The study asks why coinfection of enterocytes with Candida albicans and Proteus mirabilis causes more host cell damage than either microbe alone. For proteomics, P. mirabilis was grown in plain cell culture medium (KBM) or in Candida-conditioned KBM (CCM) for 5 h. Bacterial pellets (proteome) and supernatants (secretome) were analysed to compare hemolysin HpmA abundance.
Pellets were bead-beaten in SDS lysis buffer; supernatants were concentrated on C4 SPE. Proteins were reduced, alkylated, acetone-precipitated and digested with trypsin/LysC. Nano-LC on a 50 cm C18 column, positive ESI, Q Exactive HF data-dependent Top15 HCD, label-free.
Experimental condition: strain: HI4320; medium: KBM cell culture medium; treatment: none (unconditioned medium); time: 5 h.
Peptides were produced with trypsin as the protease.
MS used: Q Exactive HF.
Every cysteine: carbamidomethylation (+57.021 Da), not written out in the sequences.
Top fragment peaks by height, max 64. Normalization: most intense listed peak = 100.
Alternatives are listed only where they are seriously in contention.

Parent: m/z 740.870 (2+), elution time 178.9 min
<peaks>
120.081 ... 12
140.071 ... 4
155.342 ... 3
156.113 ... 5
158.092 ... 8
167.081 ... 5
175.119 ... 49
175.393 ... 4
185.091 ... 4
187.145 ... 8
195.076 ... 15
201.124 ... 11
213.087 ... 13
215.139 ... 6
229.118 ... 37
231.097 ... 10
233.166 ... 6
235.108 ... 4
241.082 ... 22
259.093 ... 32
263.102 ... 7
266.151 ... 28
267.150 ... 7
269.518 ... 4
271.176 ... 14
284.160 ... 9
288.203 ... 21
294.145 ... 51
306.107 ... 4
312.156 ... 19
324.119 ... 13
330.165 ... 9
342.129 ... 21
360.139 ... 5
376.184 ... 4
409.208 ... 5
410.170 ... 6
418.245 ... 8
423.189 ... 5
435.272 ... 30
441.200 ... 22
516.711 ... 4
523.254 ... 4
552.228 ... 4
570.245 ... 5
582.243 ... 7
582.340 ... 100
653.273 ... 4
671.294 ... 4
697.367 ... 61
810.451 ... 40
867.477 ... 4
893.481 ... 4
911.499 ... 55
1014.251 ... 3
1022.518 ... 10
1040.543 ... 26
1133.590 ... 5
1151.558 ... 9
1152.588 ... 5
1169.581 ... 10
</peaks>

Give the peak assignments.
y1 +R (175.119), y2 +L (288.203), y3 +F (435.272), y4 +F (582.340), y5 +D (697.367), y6 +L (810.451), y7 +T (911.499), y8 +E (1040.543), y9 +E (1169.581), b2 +(-17.03)-QT (213.087), b3 +V (312.156), b4 +E (441.200), b5 +E (570.245), b6 +T (671.294), y1-NH3 (158.092), y2-NH3 (271.176), y3-NH3 (418.245), y7-H2O (893.481), b2-H2O (195.076), b3-H2O (294.145), b4-H2O (423.189), b5-H2O (552.228), b6-H2O (653.273), a2 (185.091), a3 (284.160), internal-TL-CO (187.145), internal-TV (201.124), internal-TL (215.139), internal-VE (229.118), internal-ET (231.097), internal-DF-CO (235.108), internal-EE-H2O (241.082), internal-EE (259.093), internal-DF (263.102), internal-TVE (330.165), internal-EET-H2O (342.129), internal-EET (360.139), internal-LDF (376.184), internal-DFF (410.170), internal-LDFF (523.254), imm(F) (120.081)

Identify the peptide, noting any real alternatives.
(-17.03)-QTVEETLDFFLR
Estimated probability: 0.99

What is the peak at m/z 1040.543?
Ion: y8. m/z: 1040.543. Corresponds to the last 8 residues (ETLDFFLR), charge 1+.

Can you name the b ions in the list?
b2, b3, b4, b5 and b6.

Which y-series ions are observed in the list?
y1, y2, y3, y4, y5, y6, y7, y8 and y9.

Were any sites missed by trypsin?
No missed cleavages.